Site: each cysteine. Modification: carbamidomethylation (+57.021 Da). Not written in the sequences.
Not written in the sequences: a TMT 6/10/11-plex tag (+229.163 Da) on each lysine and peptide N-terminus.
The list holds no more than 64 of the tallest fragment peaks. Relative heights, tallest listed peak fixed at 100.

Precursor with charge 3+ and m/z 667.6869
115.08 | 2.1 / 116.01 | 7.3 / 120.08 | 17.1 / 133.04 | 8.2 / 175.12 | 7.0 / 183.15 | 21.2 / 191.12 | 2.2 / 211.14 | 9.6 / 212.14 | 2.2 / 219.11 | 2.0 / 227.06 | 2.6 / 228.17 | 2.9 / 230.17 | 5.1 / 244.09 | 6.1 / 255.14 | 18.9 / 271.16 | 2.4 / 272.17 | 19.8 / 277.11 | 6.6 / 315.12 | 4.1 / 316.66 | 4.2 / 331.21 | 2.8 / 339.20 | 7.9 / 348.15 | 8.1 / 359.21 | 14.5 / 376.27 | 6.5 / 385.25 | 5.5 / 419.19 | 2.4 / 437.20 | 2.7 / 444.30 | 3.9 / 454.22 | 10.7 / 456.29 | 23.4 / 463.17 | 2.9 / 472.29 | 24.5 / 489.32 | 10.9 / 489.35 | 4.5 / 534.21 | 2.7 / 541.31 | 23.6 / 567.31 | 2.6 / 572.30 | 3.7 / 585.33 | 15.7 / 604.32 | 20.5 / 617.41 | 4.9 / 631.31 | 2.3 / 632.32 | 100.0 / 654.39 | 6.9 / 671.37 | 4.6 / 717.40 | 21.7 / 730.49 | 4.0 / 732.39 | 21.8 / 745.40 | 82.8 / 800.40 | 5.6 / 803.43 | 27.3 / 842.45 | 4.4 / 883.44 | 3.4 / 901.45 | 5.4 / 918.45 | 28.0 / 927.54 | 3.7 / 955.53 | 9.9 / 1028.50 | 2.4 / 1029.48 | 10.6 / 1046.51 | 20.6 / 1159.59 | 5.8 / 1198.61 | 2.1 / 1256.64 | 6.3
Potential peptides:
* ELCLPLQDAFEALPR (prob. 0.99)
Mass error: -10.7 ppm
Explained intensity: 84%
Bonds covered: 14 of 14
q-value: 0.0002
Precursor neutral mass: 2000.039 Da
Peak annotations: 120.08 is imm. F, 133.04 is imm. C(cam), 175.12 is y1, 183.15 is internal-LP-CO, 191.12 is internal-AF-CO, 211.14 is internal-LP, 219.11 is internal-AF, 230.17 is whole tag, 244.09 is internal-QD, 255.14 is y2-NH3, 272.17 is y2, 277.11 is internal-FE, 315.12 is internal-QDA, 331.21 is a1, 339.20 is internal-PLQ, 348.15 is internal-AFE, 359.21 is b1, 385.25 is y3, 419.19 is internal-AFEA, 444.30 is a2, 454.22 is internal-PLQD, 456.29 is y4, 463.17 is internal-DAFE, 472.29 is b2, 567.31 is y5-H2O, 585.33 is y5, 604.32 is a3, 632.32 is b3, 717.40 is a4, 732.39 is y6, 745.40 is b4, 803.43 is y7, 842.45 is b5, 918.45 is y8, 927.54 is a6, 955.53 is b6, 1028.50 is y9-H2O, 1029.48 is y9-NH3, 1046.51 is y9, 1159.59 is y10, 1198.61 is b8, 1256.64 is y11
Likely co-fragmented peptide: NPMVETLGTVLQLK (3+, m/z 667.73): 376.27 is y1, 489.35 is y2, 572.30 is b3, 617.41 is y3, 671.37 is b4, 730.49 is y4, 800.40 is b5, 901.45 is b6

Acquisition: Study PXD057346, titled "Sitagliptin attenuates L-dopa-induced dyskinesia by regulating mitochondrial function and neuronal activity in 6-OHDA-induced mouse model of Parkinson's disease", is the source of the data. The sample was prepared from Mus musculus. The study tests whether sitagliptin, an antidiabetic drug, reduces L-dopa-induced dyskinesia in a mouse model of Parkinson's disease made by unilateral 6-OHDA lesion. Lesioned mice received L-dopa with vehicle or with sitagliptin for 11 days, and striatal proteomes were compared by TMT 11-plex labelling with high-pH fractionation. Conditions of this sample: run type: fraction series; material: striatum; mixed conditions: vehicle + L-dopa and sitagliptin + L-dopa; fraction: fraction 05. Digestion was done with trypsin. The peptide ions were fragmented by HCD; the mass spectrometer was Orbitrap Exploris 240.